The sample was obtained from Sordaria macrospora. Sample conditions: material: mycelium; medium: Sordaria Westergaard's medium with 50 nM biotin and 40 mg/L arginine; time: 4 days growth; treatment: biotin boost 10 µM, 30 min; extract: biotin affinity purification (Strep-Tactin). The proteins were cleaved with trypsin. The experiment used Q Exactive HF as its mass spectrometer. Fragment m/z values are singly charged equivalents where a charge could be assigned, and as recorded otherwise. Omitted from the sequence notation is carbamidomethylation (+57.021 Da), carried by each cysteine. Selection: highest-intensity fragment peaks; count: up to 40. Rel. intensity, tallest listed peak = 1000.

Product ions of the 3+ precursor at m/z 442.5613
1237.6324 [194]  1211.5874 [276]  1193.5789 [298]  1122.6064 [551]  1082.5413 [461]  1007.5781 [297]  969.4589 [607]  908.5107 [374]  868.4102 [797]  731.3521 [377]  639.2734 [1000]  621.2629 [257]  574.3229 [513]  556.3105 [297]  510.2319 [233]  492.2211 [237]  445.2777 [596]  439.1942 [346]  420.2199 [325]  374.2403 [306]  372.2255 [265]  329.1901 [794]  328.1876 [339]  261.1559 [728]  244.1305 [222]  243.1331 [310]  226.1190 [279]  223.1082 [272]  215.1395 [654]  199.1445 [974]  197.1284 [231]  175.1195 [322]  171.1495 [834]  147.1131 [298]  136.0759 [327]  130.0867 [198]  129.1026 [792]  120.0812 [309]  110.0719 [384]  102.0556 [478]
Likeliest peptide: AEHTAEIEALNK
Confidence: high
Not ruled out: none close
Molecular formula: C56H92N16O21 | Calculated monoisotopic mass: 1324.6623 Da | Bonds covered: 8 of 11 | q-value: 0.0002 | Organism: Sordaria macrospora | Residues whose order the peaks leave open: A1-T4
Interpreted peaks:
102.0556 imm E
110.0719 imm H
129.1026 y1-H2O
130.0867 y1-NH3
147.1131 y1
244.1305 y2-NH3
261.1559 y2
374.2403 y3
439.1942 b4
445.2777 y4
492.2211 b5-H2O
510.2319 b5
556.3105 y5-H2O
574.3229 y5
621.2629 b6-H2O
639.2734 b6